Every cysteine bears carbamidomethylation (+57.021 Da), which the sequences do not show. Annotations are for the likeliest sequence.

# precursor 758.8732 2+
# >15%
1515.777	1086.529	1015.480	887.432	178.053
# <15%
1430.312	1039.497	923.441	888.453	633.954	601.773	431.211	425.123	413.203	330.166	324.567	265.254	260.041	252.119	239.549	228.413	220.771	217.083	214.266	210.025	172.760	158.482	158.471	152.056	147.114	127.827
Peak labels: 887.432 = y7 | 1015.480 = y8 | 1086.529 = y9 | 217.083 = b2 | 330.166 = b3 | 431.211 = b4 | 413.203 = b4-H2O
Possible peptides:
#1 TDLTAQEPAWQTR, strong, 90%
Calculated mass: 1515.7318 Da | Backbone bonds with an ion: 5 of 12 | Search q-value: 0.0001 | From protein: NADH-quinone oxidoreductase subunit C/D (nuoC, Q8XCW9) | Protein positions: 6-18 | Species: Escherichia coli | Residues whose order the peaks leave open: T1-D2, E7-R13

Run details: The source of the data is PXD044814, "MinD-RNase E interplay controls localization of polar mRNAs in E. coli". Source organism: Escherichia coli. The sample: strain: chi1488 (minicell-producing); material: minicells (cell poles); extract: anti-GFP pull-down of MS2-GFP-bound RNA, on-bead tryptic digest. Proteins were cut into peptides with trypsin. These spectra were measured on Q Exactive Plus. The peak lists were processed by MaxQuant, which moves fragments of known charge to their 1+ m/z.